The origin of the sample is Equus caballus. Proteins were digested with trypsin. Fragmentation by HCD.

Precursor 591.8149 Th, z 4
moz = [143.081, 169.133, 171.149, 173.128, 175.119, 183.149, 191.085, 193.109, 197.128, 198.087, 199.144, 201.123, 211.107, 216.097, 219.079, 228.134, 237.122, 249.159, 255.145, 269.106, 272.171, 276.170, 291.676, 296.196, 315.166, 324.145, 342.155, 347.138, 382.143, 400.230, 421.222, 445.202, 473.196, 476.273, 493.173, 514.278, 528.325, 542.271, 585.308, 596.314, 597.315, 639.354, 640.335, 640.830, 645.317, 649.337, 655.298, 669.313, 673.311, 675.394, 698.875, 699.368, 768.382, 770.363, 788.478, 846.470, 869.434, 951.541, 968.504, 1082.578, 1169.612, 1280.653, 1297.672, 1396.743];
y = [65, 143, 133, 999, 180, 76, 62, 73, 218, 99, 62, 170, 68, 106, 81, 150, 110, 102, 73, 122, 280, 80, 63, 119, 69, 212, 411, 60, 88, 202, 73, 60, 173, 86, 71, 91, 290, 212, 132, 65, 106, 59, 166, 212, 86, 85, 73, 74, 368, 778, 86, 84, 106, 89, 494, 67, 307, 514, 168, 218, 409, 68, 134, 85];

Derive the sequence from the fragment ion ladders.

The precursor, m/z 591.8149 with charge state 4+, has neutral mass 2363.230 Da.

From a start of water plus a proton (19.018), the y ions read from the C-terminal end:
y1 175.119: +156.101 = R
y2 272.171: +97.052 = P
y3 400.230: +128.059 = Q
y4 528.325: +128.095 = K
y5 675.394: +147.069 = F
y6 788.478: +113.084 = L/I
y7 951.541: +163.063 = Y
y8 1082.578: +131.037 = M
y9 1169.612: +87.034 = S
y10 1297.672: +128.060 = Q
y11 1396.743: +99.071 = V
The gap from the last y ion to the whole peptide (MH+) is 967.49, which corresponds to an unassigned stretch

For the b series, read from the N-terminus and start from a proton (1.007):
b2 201.123: +200.116 = perhaps L/I + S, or T + V (order unknown)
b ion 542.271: +341.148 = an unassigned stretch
b ion 673.311: +131.040 = M
b ion 770.363: +97.052 = P
b ion 869.434: +99.071 = V
b ion 968.504: +99.070 = V

Result: <gap 200.116><gap 341.148>MPVVVQSMYLFKQPR, incomplete where a mass is shown. L = Leu or Ile.

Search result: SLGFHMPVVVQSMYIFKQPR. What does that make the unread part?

The gap of 200.116 is SL, calculated 200.116.
The gap of 341.148 is GFH, calculated 341.149.
The whole peptide comes to 2363.228 Da, against 2363.230 measured.

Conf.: confident
Fragment matches:
ion	m/z
internal-PV-CO	169.133
internal-VV-CO	171.149
a2	173.128
y1	175.119
internal-SM-CO	191.085
internal-PV	197.128
internal-QS-H2O	198.087
internal-VV	199.144
b2	201.123
internal-QS	216.097
internal-SM	219.079
internal-VQ	228.134
y2-NH3	255.145
internal-HM	269.106
y2	272.171
internal-FK	276.170
internal-PVV	296.196
internal-VQS	315.166
internal-GFH	342.155
internal-QSM	347.138
internal-SMY	382.143
y3	400.230
internal-GFHM	473.196
y7++	476.273
a5	514.278
y4	528.325
b5	542.271
y9++	585.308
y10-H2O++	640.335
y10-NH3++	640.830
a6	645.317
y10++	649.337
b6-H2O	655.298
b6	673.311
y5	675.394
y11++	698.875
b7	770.363
y6	788.478
y14++	846.470
b8	869.434
y7	951.541
b9	968.504
y8	1082.578
y9	1169.612
y10-NH3	1280.653
y10	1297.672
y11	1396.743